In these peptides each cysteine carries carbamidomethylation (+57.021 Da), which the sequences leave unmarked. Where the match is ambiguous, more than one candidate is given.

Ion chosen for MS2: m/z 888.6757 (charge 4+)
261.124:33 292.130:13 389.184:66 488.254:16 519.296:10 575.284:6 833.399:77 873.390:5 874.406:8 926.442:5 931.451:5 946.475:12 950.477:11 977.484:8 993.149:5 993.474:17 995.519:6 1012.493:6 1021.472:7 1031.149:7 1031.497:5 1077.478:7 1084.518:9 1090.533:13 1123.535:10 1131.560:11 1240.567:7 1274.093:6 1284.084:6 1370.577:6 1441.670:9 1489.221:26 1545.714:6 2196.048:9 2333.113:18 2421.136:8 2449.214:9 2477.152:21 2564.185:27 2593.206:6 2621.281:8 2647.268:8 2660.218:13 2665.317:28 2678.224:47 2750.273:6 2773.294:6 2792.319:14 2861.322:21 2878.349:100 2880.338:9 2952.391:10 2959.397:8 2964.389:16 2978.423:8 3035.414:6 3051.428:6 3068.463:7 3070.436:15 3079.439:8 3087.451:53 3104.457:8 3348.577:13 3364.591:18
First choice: no peptide assigned

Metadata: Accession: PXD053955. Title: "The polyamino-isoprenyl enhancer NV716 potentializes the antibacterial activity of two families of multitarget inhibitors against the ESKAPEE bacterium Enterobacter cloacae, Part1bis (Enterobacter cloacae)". Source species: Enterobacter cloacae. Conditions of this sample: strain: ATCC 23355; material: cell lysate; extract: streptavidin enrichment of click-labelled proteins. Protease: trypsin. Instrument: Q Exactive Plus. The peak lists were processed by MaxQuant, which moves fragments of known charge to their 1+ m/z.